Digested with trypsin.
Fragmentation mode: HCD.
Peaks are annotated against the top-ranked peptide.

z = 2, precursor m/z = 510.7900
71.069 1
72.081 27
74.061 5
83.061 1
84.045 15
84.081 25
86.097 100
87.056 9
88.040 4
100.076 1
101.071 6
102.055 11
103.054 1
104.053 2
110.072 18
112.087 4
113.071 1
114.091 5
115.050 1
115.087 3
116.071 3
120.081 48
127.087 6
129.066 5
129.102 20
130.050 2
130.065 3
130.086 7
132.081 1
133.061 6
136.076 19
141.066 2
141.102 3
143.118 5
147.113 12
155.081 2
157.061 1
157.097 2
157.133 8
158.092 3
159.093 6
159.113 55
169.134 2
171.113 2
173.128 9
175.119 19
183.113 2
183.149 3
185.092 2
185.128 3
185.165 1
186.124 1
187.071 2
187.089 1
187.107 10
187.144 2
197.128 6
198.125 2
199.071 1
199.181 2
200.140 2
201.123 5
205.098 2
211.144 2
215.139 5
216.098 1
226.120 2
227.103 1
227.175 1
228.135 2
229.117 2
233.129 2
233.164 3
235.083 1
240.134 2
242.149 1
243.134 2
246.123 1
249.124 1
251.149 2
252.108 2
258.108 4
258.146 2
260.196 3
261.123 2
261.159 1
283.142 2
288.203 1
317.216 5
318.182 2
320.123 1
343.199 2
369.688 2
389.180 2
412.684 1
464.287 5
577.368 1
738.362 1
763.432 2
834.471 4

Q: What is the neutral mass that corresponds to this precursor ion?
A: Multiplying (m/z − 1.00728) by 2 gives a neutral mass of 1019.565 Da.

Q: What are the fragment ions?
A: 86.097 L/I immonium; 159.113 a(2); 120.081 F immonium; 72.081 V immonium; 84.081 K-NH3 immonium; 129.102 y(1)-H2O; 84.045 E-H2O immonium; 147.113 y(1); 102.055 E immonium; 187.107 b(2); 130.086 y(1)-NH3; 101.071 internal AG-CO; 215.139 internal EI-CO; 129.066 internal AG; 464.287 y(4); 317.216 y(3); 143.118 internal VA-CO; 258.108 internal AGE; 834.471 y(8); 233.164 internal IF-CO; 260.196 y(2); 171.113 internal VA; 240.134 b(3)-H2O; 763.432 y(7); 258.146 b(3); 243.134 internal EI; 205.098 internal FG; 187.071 internal GE; 318.182 internal IFG; 228.135 internal VAG; 261.159 internal IF; 577.368 y(5)

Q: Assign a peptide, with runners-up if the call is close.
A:
* SVAGEIFGLK: 0.99